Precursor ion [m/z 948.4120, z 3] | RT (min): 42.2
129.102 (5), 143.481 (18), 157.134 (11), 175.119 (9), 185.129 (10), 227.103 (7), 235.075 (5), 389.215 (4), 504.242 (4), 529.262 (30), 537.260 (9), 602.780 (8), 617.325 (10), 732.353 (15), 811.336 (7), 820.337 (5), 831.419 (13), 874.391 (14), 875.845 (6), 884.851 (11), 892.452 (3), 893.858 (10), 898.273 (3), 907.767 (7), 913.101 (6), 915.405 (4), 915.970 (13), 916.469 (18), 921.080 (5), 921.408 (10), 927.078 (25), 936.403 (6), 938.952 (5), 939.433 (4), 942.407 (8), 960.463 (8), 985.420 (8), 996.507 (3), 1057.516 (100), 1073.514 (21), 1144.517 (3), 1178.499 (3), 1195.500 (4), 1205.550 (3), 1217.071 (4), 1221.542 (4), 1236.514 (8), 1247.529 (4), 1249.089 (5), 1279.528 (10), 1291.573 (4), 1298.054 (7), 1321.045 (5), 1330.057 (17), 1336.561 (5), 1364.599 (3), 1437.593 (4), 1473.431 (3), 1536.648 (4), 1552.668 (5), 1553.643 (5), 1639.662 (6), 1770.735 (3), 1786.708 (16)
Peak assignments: 157.13 is a2, 175.12 is y1, 185.13 is b2, 227.10 is internal PE, 235.08 is internal SM[Oxidation], 389.22 is y3, 504.24 is y4, 529.26 is y9 2+, 602.78 is y10 2+, 617.33 is y5, 732.35 is y6, 811.34 is b15-H2O 2+, 820.34 is b15 2+, 831.42 is y7, 874.39 is b8, 884.85 is b16-H2O 2+, 893.86 is b16 2+, 927.08 is parent-CH4SO 3+, 942.41 is parent-H2O 3+, 960.46 is y8, 985.42 is y17 2+, 1057.52 is y9, 1178.50 is y20 2+, 1221.54 is b11, 1247.53 is y22-CH4SO 2+, 1279.53 is y22 2+, 1291.57 is y11, 1298.05 is y23-CH4SO 2+, 1321.05 is y23-H2O 2+, 1330.06 is y23 2+, 1336.56 is b12, 1639.66 is b15, 1786.71 is b16
Best hit: ALTSDDDRP[Oxidation]YADTDSM[Oxidation]PEVDLDVDR
How sure: moderate, 70%
Measured neutral mass: 2842.214 Da

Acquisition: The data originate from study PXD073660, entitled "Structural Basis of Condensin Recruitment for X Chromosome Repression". The sample was obtained from Caenorhabditis elegans. The sample: treatment: BS3 cross-linking; dose: 0.5 mM BS3; extract: in-gel trypsin digest of cross-linked bands. Enzyme used for proteolysis: trypsin. Note that the instrument was Orbitrap Ascend.